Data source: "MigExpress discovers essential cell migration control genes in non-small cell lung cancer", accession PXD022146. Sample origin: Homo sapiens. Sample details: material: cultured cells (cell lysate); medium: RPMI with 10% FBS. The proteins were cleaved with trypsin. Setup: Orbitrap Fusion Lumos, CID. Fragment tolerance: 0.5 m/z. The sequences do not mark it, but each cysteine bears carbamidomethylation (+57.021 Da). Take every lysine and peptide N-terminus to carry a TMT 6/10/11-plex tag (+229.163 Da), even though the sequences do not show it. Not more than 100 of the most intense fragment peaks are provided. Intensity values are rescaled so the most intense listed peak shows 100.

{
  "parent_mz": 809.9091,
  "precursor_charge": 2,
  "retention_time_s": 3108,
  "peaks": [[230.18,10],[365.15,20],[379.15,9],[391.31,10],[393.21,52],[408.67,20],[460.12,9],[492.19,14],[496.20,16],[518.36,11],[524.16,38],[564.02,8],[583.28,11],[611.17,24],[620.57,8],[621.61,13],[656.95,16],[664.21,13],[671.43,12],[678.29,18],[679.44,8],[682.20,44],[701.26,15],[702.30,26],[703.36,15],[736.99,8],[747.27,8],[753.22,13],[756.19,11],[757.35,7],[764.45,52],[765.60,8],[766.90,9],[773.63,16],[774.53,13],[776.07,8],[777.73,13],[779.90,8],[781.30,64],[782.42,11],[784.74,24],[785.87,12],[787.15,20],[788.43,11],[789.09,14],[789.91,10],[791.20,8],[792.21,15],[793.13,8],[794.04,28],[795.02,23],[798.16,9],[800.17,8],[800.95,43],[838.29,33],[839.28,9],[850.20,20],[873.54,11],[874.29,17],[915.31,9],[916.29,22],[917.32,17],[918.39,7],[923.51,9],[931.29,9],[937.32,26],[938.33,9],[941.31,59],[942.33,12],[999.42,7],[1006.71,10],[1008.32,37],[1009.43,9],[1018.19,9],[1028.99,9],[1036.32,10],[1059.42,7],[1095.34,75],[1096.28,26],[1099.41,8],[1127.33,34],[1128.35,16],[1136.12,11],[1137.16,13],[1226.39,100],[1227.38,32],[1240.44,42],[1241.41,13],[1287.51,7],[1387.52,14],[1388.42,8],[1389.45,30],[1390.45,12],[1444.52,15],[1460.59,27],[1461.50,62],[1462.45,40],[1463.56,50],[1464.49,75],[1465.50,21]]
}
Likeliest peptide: YMSAVCWLFGR (99%)
Theoretical neutral mass: 1617.7999 Da; Matched intensity: 47%; Source protein: Sialate O-acetylesterase (SIAE, Q9HAT2); Location: 191-201; Species: Homo sapiens; Neutral mass: 1617.804 Da
Peak assignments:
y10	1226.39
y9	1095.34
b5	781.30
b6	941.31
b1	393.21
b4	682.20
precursor-H2O++	800.95
b8	1240.44
b2	524.16
y8	1008.32
b7	1127.33
y6	838.29
y10 13C	1227.38
y9 13C	1096.28
y7	937.32
b3	611.17
a1	365.15
y5	678.29
a2	496.20
b7 13C	1128.35
b10	1444.52
y4	492.19
b9	1387.52
b4-H2O	664.21
b8 13C	1241.41
b6 13C	942.33
b5 13C	782.42
y8 13C	1009.43
y3	379.15
y7 13C	938.33
y6 13C	839.28
y5 13C	679.44
b9 13C	1388.42
a7	1099.41